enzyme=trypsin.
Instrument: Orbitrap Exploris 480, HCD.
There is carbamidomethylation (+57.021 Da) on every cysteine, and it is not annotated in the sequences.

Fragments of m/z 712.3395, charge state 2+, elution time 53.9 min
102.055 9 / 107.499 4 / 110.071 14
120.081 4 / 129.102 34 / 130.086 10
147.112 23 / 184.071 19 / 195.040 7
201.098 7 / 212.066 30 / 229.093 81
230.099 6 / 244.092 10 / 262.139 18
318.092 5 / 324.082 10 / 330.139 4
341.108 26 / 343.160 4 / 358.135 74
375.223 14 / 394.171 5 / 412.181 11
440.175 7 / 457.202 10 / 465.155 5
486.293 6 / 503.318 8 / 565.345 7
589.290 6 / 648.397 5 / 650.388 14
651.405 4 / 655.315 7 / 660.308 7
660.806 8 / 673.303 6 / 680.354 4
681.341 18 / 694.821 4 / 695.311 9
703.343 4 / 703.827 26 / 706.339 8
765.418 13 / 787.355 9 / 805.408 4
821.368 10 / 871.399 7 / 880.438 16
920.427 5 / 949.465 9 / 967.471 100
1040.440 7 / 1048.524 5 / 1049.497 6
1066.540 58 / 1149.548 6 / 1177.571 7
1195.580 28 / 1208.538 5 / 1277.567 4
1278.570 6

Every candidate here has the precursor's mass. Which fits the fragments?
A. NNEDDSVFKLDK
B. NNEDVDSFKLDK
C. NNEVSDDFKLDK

NNEVSDDFKLDK, option C. Matching the b and y ions to the spectrum gives 11 for A, 11 for B and 15 for C.

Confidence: 99%
Interpreted peaks: 967.47 y8; 229.09 b2; 358.14 b3; 1066.54 y9; 129.10 y1-H2O; 212.07 b2-NH3; 1195.58 y10; 703.83 precursor-NH3++; 341.11 b3-NH3; 147.11 y1; 262.14 y2; 880.44 y7; 375.22 y3; 650.39 y5; 765.42 y6; 244.09 internal NE; 457.20 b4; 130.09 y1-NH3; 102.06 imm. E; 949.47 y8-H2O; 503.32 y4; 201.10 a2; 440.18 b4-NH3; 655.32 y11++; 1177.57 y10-H2O; 1278.57 b11 M+1; 230.10 b2 M+1; 486.29 y4-NH3; 589.29 y10-H2O++; 318.09 internal SDD; 1048.52 y9-H2O; 330.14 a3; 120.08 imm. F; 1277.57 b11; 343.16 internal NEV